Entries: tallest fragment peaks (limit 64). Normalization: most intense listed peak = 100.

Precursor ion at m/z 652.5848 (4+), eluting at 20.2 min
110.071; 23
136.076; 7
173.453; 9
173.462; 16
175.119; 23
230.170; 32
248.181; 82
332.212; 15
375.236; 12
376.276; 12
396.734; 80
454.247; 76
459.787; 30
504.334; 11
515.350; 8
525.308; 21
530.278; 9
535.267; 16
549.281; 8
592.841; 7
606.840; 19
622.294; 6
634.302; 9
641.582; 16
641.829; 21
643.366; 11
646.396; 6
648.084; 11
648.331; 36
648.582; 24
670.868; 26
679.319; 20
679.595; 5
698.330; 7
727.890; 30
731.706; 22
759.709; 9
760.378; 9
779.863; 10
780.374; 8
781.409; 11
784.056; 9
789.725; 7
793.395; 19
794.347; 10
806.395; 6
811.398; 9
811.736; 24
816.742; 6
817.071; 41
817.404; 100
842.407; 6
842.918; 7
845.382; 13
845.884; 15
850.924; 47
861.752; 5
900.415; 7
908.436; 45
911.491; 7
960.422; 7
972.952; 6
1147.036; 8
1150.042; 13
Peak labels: 175.119 y1 +R, 332.212 y3^2 +MK[TMT6plex], 396.734 y4^2 +E, 454.247 y5^2 +D, 634.302 y8^2 +NMD, 698.330 y9^2 +Q, 779.863 y10^2 +Y, 845.382 y11^2 +M, 960.422 y13^2 +TE, 759.709 y14^3 +K[TMT6plex], 459.787 b4^2, 525.308 b5^2 +M, 606.840 b6^2 +Y, 670.868 b7^2 +Q, 727.890 b8^2 +N, 850.924 b10^2 +MD, 908.436 b11^2 +D, 972.952 b12^2 +E, 811.736 b14^3 +MK[TMT6plex], 515.350 y2-NH3, 646.396 y3-NH3, 842.407 b10-NH3^2, 648.084 precursor-H2O^4, 648.331 precursor-NH3^4, 136.076 Imm-Y, 230.170 intact tag, 648.582 precursor-NH3^4 13C, 845.884 y11^2 13C
Peptide call: [TMT6plex]-TK[TMT6plex]TEMYQNMDDEMK[TMT6plex]R
ID confidence: 99%
Next best: -
Theoretical neutral mass: 2606.3111 Da
Matched intensity: 52%
Cleavages seen: 11 of 14
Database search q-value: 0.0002
Protein match: Uncharacterized protein C6orf163 (C6orf163, Q5TEZ5)
Location: 123-137
Stretches of unproven order: T3-E4, M9-D10, M13-K14

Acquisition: Organism(s): Homo sapiens. Recorded for this sample: material: sperm from semen; clinical group: normal. Peptides were generated by digestion with trypsin. These are HCD spectra acquired on Orbitrap Fusion.